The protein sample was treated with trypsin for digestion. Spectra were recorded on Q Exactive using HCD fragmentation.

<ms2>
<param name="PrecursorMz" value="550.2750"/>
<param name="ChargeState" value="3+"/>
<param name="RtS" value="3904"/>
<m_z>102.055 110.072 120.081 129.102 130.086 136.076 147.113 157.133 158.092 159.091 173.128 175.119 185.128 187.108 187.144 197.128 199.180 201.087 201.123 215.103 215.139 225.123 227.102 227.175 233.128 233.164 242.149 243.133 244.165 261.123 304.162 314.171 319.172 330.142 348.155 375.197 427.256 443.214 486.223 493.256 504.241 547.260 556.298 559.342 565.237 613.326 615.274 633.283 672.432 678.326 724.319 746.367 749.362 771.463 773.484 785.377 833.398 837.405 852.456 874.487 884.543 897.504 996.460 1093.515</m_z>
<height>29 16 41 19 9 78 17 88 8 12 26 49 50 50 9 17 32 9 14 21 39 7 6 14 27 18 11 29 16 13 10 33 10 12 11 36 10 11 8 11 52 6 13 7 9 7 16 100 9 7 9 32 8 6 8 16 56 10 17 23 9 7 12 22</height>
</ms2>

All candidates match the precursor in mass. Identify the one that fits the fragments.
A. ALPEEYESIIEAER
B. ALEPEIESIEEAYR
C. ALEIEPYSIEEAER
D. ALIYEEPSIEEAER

Select C (ALEIEPYSIEEAER). Counting the matched b and y ions gives 5 for A, 4 for B, 14 for C and 8 for D.

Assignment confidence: 99%
Explained peaks:
imm E 102.055
imm Y 136.076
a2 157.133
y1-NH3 158.092
int. SI-CO 173.128
y1 175.119
b2 185.128
int. EA 201.087
int. SI 201.123
int. LE-CO 215.139
int. LE-H2O 225.123
int. EP 227.102
int. PY-CO 233.128
int. LE 243.133
int. PY 261.123
y2 304.162
b3 314.171
int. PYS-H2O 330.142
int. PYS 348.155
y3 375.197
b4 427.256
int. IEEA 443.214
y4 504.241
y9++ 547.260
b5 556.298
y5-H2O 615.274
y5 633.283
y6 746.367
y7 833.398
y8 996.460
y9 1093.515